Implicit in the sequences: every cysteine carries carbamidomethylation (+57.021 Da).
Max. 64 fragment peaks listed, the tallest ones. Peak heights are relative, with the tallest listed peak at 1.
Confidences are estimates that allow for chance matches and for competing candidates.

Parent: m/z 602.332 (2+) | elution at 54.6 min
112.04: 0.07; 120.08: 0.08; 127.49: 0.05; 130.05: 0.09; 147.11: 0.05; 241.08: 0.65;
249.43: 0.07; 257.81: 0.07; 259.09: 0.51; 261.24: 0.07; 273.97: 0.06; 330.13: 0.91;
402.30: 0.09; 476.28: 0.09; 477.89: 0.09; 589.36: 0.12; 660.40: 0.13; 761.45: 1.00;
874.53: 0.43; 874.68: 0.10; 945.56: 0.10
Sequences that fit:
1) [Acetyl]-SEAITALDTLK: 99%
PTMs: acetylation on the N-terminus
Share of listed intensity explained: 85%
Backbone bonds with an ion: 8 of 10
From protein: Tigger transposable element-derived protein 4 (TIGD4, Q8IY51)
Precursor neutral mass: 1202.649 Da
Ion assignments:
  147.11 y1
  476.28 y4
  589.36 y5
  660.40 y6
  761.45 y7
  874.53 y8
  945.56 y9
  130.05 b1
  259.09 b2
  330.13 b3
  241.08 b2-H2O

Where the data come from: The origin of the sample is Homo sapiens. Digestion was done with trypsin. Note that fragmentation was by HCD.